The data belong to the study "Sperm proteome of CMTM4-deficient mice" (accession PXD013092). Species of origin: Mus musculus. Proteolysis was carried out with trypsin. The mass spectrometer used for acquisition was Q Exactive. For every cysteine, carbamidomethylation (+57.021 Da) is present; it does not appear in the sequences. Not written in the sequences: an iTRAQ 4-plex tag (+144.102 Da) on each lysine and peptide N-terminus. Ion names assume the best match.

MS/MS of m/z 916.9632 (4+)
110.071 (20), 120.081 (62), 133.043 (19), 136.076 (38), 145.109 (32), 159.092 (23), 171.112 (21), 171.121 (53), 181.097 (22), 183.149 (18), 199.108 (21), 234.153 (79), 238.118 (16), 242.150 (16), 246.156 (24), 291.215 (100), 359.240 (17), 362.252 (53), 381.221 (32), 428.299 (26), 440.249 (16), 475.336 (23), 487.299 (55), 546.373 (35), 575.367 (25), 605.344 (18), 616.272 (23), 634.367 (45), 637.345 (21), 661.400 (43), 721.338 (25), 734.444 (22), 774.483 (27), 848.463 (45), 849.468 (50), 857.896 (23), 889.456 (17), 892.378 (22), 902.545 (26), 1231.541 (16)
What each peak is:
m/z 291.22: y(1)
m/z 362.25: y(2)
m/z 475.34: y(3)
m/z 546.37: y(4)
m/z 661.40: y(5)
m/z 774.48: y(6)
m/z 902.55: y(7)
m/z 246.16: b(1)
m/z 892.38: b(6)
m/z 1231.54: b(9)
m/z 616.27: b(9)^2+
m/z 721.34: b(11)^2+
m/z 857.90: b(13)^2+
m/z 171.11: internal-TP-28
m/z 181.10: internal-TP-18
m/z 199.11: internal-TP
m/z 242.15: internal-IQ
m/z 440.25: internal-PTIQ
m/z 110.07: Imm-H
m/z 120.08: Imm-F
m/z 133.04: Imm-C(cam)
m/z 159.09: Imm-W
m/z 145.11: tag ion
First choice: TWEESDTHTPLICFLSMGSDPTIQIDALAK, high, 90%
Mods: only the fixed ones
Calculated monoisotopic mass: 3663.8044 Da
Share of listed intensity explained: 54%
Bond coverage: 12 of 29
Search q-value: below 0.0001
Protein match: Dynein axonemal heavy chain 8 (Dnah8, Q91XQ0)
Residues: 4141-4170
Protein's organism: Mus musculus
Observed mass: 3663.824 Da